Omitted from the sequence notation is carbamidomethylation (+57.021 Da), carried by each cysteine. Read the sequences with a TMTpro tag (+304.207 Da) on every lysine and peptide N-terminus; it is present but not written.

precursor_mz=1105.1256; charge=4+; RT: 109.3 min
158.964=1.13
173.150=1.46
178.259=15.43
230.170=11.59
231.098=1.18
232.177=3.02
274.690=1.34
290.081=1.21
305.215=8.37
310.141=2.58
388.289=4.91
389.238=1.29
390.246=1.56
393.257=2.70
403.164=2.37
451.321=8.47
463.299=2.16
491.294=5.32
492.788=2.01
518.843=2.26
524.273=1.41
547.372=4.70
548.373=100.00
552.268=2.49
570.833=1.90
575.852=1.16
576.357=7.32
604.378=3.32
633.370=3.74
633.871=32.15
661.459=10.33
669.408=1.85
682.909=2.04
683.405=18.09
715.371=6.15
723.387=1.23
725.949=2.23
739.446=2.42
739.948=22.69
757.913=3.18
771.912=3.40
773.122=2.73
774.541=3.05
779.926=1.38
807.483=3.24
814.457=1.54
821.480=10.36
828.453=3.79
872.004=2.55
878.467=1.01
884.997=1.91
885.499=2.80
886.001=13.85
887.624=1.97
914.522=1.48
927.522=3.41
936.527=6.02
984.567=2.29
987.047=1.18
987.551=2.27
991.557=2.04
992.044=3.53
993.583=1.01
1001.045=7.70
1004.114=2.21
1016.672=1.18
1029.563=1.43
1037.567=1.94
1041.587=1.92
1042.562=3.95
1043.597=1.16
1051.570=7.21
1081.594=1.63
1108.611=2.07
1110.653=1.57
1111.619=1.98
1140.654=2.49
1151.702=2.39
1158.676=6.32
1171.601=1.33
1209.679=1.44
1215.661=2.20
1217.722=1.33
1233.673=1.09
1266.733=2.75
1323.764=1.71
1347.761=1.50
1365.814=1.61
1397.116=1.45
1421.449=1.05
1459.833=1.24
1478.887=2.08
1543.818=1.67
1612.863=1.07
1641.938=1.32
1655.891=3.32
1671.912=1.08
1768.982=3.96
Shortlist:
1) WLKDDVLYETETPPDLEKGVCELLIPK (confidence 0.99)
PTMs: only the fixed ones | Calculated monoisotopic mass: 4416.4649 Da | Mass error: +1.9 ppm | Organism: Mus musculus | Neutral mass: 4416.473 Da
Peak assignments:
y1	451.321
y2	548.373
y2++	274.690
y3	661.459
y4	774.541
y5	887.624
y6	1016.672
y12++	1004.114
y15++	1158.676
b1	491.294
b2	604.378
b3++	518.843
b4	1151.702
b4++	576.357
b5	1266.733
b5++	633.871
b6	1365.814
b6++	683.405
b7	1478.887
b7++	739.948
b8	1641.938
b8++	821.480
b9++	886.001
b10++	936.527
b11++	1001.045
b12++	1051.570
b10-H2O++	927.522
b11-H2O++	992.044
b12-H2O++	1042.562
a1	463.299
internal ET	231.098
internal CE	290.081
internal PPD	310.141
internal CEL	403.164
internal PPDLE	552.268
internal PPDLEK	984.567
tag ion	305.215

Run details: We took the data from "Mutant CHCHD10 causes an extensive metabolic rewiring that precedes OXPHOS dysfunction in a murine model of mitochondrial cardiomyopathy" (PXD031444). Species sampled: Mus musculus. Conditions of this sample: material: heart. The protein sample was treated with trypsin for digestion. The instrument in this experiment was Orbitrap Fusion Lumos; ions were fragmented by HCD.